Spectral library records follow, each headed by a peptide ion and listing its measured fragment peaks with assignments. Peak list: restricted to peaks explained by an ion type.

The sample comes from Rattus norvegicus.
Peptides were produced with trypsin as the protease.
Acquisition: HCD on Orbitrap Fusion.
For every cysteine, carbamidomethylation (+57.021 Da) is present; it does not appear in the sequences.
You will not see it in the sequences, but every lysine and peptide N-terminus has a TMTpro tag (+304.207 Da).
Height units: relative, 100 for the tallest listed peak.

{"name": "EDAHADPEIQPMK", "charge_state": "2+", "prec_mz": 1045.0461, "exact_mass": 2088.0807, "peaks": [
  {"mz": 227.103, "intensity": 4.70, "ann": "int PE"},
  {"mz": 305.214, "intensity": 15.50, "ann": "whole tag"},
  {"mz": 324.130, "intensity": 8.78, "ann": "int DAH"},
  {"mz": 395.167, "intensity": 4.04, "ann": "int DAHA"},
  {"mz": 406.262, "intensity": 5.87, "ann": "a1"},
  {"mz": 434.257, "intensity": 19.31, "ann": "b1"},
  {"mz": 451.320, "intensity": 39.48, "ann": "y1"},
  {"mz": 468.246, "intensity": 6.88, "ann": "int PEIQ"},
  {"mz": 472.225, "intensity": 6.75, "ann": "b6++"},
  {"mz": 549.284, "intensity": 52.15, "ann": "b2"},
  {"mz": 582.360, "intensity": 8.08, "ann": "y2"},
  {"mz": 585.273, "intensity": 9.26, "ann": "b8++"},
  {"mz": 620.321, "intensity": 27.37, "ann": "b3"},
  {"mz": 641.814, "intensity": 4.09, "ann": "b9++"},
  {"mz": 679.413, "intensity": 100.00, "ann": "y3"},
  {"mz": 705.846, "intensity": 3.88, "ann": "b10++"},
  {"mz": 729.385, "intensity": 18.19, "ann": "a4"},
  {"mz": 757.379, "intensity": 44.82, "ann": "b4"},
  {"mz": 789.460, "intensity": 8.21, "ann": "y4-H2O"},
  {"mz": 790.445, "intensity": 16.21, "ann": "y4-NH3"},
  {"mz": 800.422, "intensity": 5.53, "ann": "a5"},
  {"mz": 807.471, "intensity": 10.77, "ann": "y4"},
  {"mz": 828.416, "intensity": 21.92, "ann": "b5"},
  {"mz": 920.556, "intensity": 5.42, "ann": "y5"},
  {"mz": 943.443, "intensity": 91.21, "ann": "b6"},
  {"mz": 1141.543, "intensity": 5.40, "ann": "a8"},
  {"mz": 1146.650, "intensity": 30.64, "ann": "y7"},
  {"mz": 1169.538, "intensity": 17.38, "ann": "b8"},
  {"mz": 1261.676, "intensity": 4.27, "ann": "y8"},
  {"mz": 1282.621, "intensity": 11.28, "ann": "b9"},
  {"mz": 1410.681, "intensity": 7.68, "ann": "b10"}
]}
Est. probability: 99%

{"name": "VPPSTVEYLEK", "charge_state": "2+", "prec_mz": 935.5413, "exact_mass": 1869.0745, "peaks": [
  {"mz": 136.076, "intensity": 2.98, "ann": "immonium Y"},
  {"mz": 282.145, "intensity": 2.83, "ann": "int PPS"},
  {"mz": 305.214, "intensity": 40.55, "ann": "whole tag"},
  {"mz": 376.288, "intensity": 56.98, "ann": "a1"},
  {"mz": 383.192, "intensity": 5.33, "ann": "int PPST"},
  {"mz": 404.283, "intensity": 100.00, "ann": "b1"},
  {"mz": 451.320, "intensity": 28.71, "ann": "y1"},
  {"mz": 482.260, "intensity": 7.76, "ann": "int PPSTV"},
  {"mz": 580.362, "intensity": 17.49, "ann": "y2"},
  {"mz": 611.303, "intensity": 13.54, "ann": "int PPSTVE"},
  {"mz": 693.446, "intensity": 13.64, "ann": "y3"},
  {"mz": 733.906, "intensity": 29.17, "ann": "y10++"},
  {"mz": 856.509, "intensity": 12.13, "ann": "y4"},
  {"mz": 985.552, "intensity": 9.09, "ann": "y5"},
  {"mz": 1084.622, "intensity": 2.73, "ann": "y6"},
  {"mz": 1272.701, "intensity": 3.89, "ann": "y8"},
  {"mz": 1369.752, "intensity": 6.57, "ann": "y9"},
  {"mz": 1466.806, "intensity": 26.61, "ann": "y10"}
]}
Est. probability: 99%

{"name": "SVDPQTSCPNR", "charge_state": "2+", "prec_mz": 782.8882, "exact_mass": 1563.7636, "peaks": [
  {"mz": 175.119, "intensity": 4.21, "ann": "y1"},
  {"mz": 212.103, "intensity": 1.48, "ann": "int PN"},
  {"mz": 226.118, "intensity": 2.06, "ann": "int PQ"},
  {"mz": 272.135, "intensity": 2.16, "ann": "y2-NH3"},
  {"mz": 305.214, "intensity": 3.22, "ann": "whole tag"},
  {"mz": 309.156, "intensity": 1.44, "ann": "int PQT-H2O"},
  {"mz": 327.166, "intensity": 1.82, "ann": "int PQT"},
  {"mz": 364.251, "intensity": 1.65, "ann": "a1"},
  {"mz": 369.188, "intensity": 8.33, "ann": "y3-NH3"},
  {"mz": 386.215, "intensity": 5.00, "ann": "y3"},
  {"mz": 392.246, "intensity": 7.08, "ann": "b1"},
  {"mz": 491.315, "intensity": 3.50, "ann": "b2"},
  {"mz": 529.218, "intensity": 1.80, "ann": "y4-NH3"},
  {"mz": 546.245, "intensity": 2.34, "ann": "y4"},
  {"mz": 574.228, "intensity": 1.79, "ann": "int PQTSC"},
  {"mz": 606.342, "intensity": 35.99, "ann": "b3"},
  {"mz": 734.324, "intensity": 1.83, "ann": "y6"},
  {"mz": 774.379, "intensity": 1.66, "ann": "p-NH3++"},
  {"mz": 831.453, "intensity": 1.70, "ann": "b5"},
  {"mz": 941.426, "intensity": 3.48, "ann": "y8-H2O"},
  {"mz": 942.410, "intensity": 6.08, "ann": "y8-NH3"},
  {"mz": 959.436, "intensity": 100.00, "ann": "y8"},
  {"mz": 1074.462, "intensity": 2.10, "ann": "y9"}
]}
Est. probability: 99%

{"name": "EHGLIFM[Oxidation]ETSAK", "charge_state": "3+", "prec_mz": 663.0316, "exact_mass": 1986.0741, "peaks": [
  {"mz": 120.081, "intensity": 5.19, "ann": "immonium F"},
  {"mz": 259.075, "intensity": 3.10, "ann": "int M[Oxidation]E-H2O"},
  {"mz": 277.085, "intensity": 5.25, "ann": "int M[Oxidation]E"},
  {"mz": 286.162, "intensity": 27.81, "ann": "b2++"},
  {"mz": 295.111, "intensity": 5.78, "ann": "int FM[Oxidation]"},
  {"mz": 305.215, "intensity": 7.01, "ann": "whole tag"},
  {"mz": 314.672, "intensity": 100.00, "ann": "b3++"},
  {"mz": 371.214, "intensity": 68.85, "ann": "b4++"},
  {"mz": 424.154, "intensity": 3.14, "ann": "int FM[Oxidation]E"},
  {"mz": 427.756, "intensity": 27.71, "ann": "b5++"},
  {"mz": 434.257, "intensity": 14.23, "ann": "b1"},
  {"mz": 451.320, "intensity": 24.19, "ann": "y1"},
  {"mz": 501.291, "intensity": 8.14, "ann": "b6++"},
  {"mz": 522.357, "intensity": 19.01, "ann": "y2"},
  {"mz": 571.316, "intensity": 9.06, "ann": "b2"},
  {"mz": 574.809, "intensity": 4.48, "ann": "b7++"},
  {"mz": 609.389, "intensity": 24.06, "ann": "y3"},
  {"mz": 628.338, "intensity": 22.71, "ann": "b3"},
  {"mz": 710.437, "intensity": 16.44, "ann": "y4"},
  {"mz": 713.427, "intensity": 9.12, "ann": "a4"},
  {"mz": 741.422, "intensity": 23.38, "ann": "b4"},
  {"mz": 821.469, "intensity": 3.26, "ann": "y5-H2O"},
  {"mz": 826.511, "intensity": 3.96, "ann": "a5"},
  {"mz": 839.480, "intensity": 8.44, "ann": "y5"},
  {"mz": 854.506, "intensity": 10.75, "ann": "b5"},
  {"mz": 922.517, "intensity": 4.77, "ann": "y6-CH4SO"},
  {"mz": 1001.575, "intensity": 2.92, "ann": "b6"},
  {"mz": 1069.585, "intensity": 3.60, "ann": "y7-CH4SO"}
]}
Est. probability: 99%

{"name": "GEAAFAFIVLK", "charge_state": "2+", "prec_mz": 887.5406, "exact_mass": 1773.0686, "peaks": [
  {"mz": 120.081, "intensity": 28.24, "ann": "immonium F"},
  {"mz": 305.215, "intensity": 51.55, "ann": "whole tag"},
  {"mz": 362.236, "intensity": 18.67, "ann": "b1"},
  {"mz": 451.320, "intensity": 100.00, "ann": "y1"},
  {"mz": 463.284, "intensity": 11.59, "ann": "a2"},
  {"mz": 491.279, "intensity": 34.09, "ann": "b2"},
  {"mz": 562.316, "intensity": 33.00, "ann": "b3"},
  {"mz": 564.404, "intensity": 58.90, "ann": "y2"},
  {"mz": 605.358, "intensity": 11.57, "ann": "a4"},
  {"mz": 633.353, "intensity": 70.89, "ann": "b4"},
  {"mz": 663.472, "intensity": 43.36, "ann": "y3"},
  {"mz": 776.556, "intensity": 19.52, "ann": "y4"},
  {"mz": 780.421, "intensity": 60.53, "ann": "b5"},
  {"mz": 851.458, "intensity": 82.75, "ann": "b6"},
  {"mz": 923.625, "intensity": 10.89, "ann": "y5"},
  {"mz": 970.531, "intensity": 12.44, "ann": "a7"},
  {"mz": 994.661, "intensity": 15.32, "ann": "y6"},
  {"mz": 998.525, "intensity": 60.36, "ann": "b7"},
  {"mz": 1111.609, "intensity": 50.04, "ann": "b8"},
  {"mz": 1210.676, "intensity": 24.39, "ann": "b9"}
]}
Est. probability: 99%